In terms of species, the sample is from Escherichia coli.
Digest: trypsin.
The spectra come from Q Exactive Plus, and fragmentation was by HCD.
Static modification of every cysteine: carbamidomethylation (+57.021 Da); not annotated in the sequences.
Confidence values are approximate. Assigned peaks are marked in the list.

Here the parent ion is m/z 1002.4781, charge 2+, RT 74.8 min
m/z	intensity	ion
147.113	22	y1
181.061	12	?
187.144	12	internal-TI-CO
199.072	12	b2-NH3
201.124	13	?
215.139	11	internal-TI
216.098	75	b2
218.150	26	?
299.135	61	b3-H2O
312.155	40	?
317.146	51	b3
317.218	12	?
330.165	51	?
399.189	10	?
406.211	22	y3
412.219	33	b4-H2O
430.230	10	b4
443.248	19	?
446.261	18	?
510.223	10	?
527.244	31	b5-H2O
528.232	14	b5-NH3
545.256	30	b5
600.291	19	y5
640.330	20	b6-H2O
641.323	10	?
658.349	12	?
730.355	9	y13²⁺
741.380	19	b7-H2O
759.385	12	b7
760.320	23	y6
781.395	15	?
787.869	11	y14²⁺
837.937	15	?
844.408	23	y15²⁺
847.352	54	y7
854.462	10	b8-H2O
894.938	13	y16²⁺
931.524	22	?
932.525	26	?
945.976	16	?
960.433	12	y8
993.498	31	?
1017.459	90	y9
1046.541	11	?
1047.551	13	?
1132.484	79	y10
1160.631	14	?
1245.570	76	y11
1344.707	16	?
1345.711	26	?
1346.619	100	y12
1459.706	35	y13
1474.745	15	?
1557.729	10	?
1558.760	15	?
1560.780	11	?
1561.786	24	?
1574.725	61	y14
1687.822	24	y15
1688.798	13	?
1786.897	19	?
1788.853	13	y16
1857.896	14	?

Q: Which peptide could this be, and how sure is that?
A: SQTIDLTLDGLSCGHCVK (0.99)
Likely co-fragmented peptide: ISELSEGQIDTLRDEVAK [z=2] - b2 201.124, y2 218.150, y3 317.218, b3 330.165, b4 443.248, y4 446.261, y8 931.524, y9 1046.541, y12 1344.707, y14 1560.780